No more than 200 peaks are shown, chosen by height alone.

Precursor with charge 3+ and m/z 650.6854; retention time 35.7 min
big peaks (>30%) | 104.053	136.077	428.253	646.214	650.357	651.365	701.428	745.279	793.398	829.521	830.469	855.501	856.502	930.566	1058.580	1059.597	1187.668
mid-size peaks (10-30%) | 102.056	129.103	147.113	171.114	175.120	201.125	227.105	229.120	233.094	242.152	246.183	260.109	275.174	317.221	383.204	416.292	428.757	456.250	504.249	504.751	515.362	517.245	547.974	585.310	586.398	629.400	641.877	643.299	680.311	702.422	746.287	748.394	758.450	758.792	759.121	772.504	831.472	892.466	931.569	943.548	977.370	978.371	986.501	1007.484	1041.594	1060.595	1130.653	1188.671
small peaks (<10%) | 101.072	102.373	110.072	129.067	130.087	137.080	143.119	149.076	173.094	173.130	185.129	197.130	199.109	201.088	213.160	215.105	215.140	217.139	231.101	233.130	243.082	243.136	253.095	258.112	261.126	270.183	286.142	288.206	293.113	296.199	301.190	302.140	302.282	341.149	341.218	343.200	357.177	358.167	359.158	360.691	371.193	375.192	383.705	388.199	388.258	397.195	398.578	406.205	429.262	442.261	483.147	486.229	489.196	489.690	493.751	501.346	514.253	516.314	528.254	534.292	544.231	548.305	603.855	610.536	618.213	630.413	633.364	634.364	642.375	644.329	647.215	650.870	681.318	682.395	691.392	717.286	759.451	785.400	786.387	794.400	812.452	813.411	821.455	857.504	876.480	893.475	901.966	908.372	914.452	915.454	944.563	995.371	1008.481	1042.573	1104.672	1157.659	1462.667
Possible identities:
* MQKEYLVDLEDAVVAVK [almost certain, 99%]
PTMs: none
Matched intensity: 30%
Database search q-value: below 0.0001
Measured neutral mass: 1949.034 Da
Residues whose order the peaks leave open: M1-Q2
Fragment annotation:
147.113: y1
246.183: y2
317.221: y3
416.292: y4
515.362: y5
586.398: y6
701.428: y7
830.469: y8
943.548: y9
1058.580: y10
1157.659: y11
260.109: b2
388.199: b3
517.245: b4
680.311: b5
793.398: b6
397.195: b6²⁺
892.466: b7
1007.484: b8
504.249: b8²⁺
129.103: y1-H2O
130.087: y1-NH3
812.452: y8-H2O
243.082: b2-NH3
270.183: internal AVV
286.142: internal DAV
341.218: internal AVVA
534.292: internal KEYL
101.072: immonium Q
102.056: immonium E
104.053: immonium M
136.077: immonium Y
137.080: immonium Y isotope
504.751: b8²⁺ isotope
681.318: b5 isotope
794.400: b6 isotope
831.472: y8 isotope
893.475: b7 isotope
1008.481: b8 isotope
Probable co-eluting peptide: IGAETGASILLGAK, charge 2, m/z 650.88; its peaks: b2 171.114, b3 242.152, y3 275.174, b4 371.193, y4 388.258, y5 501.346, y8 772.504, y9 829.521, y10 930.566, y12 1130.653, y13 1187.668

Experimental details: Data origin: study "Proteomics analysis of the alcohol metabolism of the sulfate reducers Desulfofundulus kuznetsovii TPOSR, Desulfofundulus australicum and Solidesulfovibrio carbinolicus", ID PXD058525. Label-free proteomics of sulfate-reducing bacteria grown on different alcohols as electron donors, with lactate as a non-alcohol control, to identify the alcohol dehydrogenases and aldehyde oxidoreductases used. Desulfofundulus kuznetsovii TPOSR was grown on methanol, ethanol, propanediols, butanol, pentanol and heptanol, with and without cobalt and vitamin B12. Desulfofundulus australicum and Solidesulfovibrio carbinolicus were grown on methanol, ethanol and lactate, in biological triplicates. Recorded for this sample: material: cells; genotype: wild type; treatment: electron donor: ethanol; dose: 20 mM; medium: sulfate basal medium with cobalt and vitamin B12; time: mid-exponential phase. Protease for the digest: trypsin. Precursors were fragmented using HCD; instrument: Orbitrap Exploris 480.